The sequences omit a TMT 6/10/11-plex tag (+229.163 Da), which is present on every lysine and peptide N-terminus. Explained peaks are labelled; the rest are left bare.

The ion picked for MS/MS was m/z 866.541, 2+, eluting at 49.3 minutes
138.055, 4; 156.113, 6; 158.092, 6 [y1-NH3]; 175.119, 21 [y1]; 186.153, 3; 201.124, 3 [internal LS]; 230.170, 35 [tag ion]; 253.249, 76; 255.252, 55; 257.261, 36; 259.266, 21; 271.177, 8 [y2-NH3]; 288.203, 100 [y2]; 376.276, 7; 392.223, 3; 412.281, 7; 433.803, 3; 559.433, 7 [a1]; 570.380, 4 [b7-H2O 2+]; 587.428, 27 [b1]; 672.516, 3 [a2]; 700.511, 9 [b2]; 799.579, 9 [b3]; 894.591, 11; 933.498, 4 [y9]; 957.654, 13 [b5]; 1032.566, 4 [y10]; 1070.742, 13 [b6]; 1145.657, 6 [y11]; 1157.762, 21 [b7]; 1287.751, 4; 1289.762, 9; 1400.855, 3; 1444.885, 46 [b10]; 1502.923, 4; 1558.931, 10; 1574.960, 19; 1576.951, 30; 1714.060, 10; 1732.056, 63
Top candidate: KLVGTLSATDLR
Probability: 0.99
Chemical formula: C71[13C]8H140N18[15N]2O22; Calculated monoisotopic mass: 1731.0660 Da; Explained intensity: 47%; Cleavages seen: 8 of 11; Source protein: CBS domain-containing protein (KIW84_058323, A0A9D4X4N2); Position in protein: 276-287; Observed mass: 1731.067 Da; Stretches of unproven order: G4-T5, A8-D10

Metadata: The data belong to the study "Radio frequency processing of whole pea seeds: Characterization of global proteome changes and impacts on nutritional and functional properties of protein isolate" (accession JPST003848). Taxonomy: Lathyrus oleraceus subsp. oleraceus. Sample conditions: material: seed protein isolate. Digestion: trypsin. Acquisition instrument: Q Exactive.